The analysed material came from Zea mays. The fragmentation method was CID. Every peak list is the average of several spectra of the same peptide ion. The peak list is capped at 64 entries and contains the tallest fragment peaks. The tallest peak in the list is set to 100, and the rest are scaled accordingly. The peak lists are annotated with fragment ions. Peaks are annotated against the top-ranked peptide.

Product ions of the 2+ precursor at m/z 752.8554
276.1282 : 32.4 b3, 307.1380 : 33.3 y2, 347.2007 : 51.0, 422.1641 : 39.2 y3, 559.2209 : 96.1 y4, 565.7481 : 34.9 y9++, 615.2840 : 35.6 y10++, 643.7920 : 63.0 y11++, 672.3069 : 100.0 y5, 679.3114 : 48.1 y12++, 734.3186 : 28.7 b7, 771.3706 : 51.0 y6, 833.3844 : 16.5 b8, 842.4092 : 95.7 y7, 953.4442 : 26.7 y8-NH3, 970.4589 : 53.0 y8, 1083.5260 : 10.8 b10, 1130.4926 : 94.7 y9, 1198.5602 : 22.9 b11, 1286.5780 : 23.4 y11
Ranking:
- FAGVC[Carbamidomethyl]QAVLHDC[Carbamidomethyl]K 99%
Modifications: carbamidomethylation on C5 and carbamidomethylation on C12
Molecular formula: C64H101N19O19S2
Calculated mass: 1503.6963 Da
Explained intensity: 95%
Order not fixed by the main ion series: C12-K13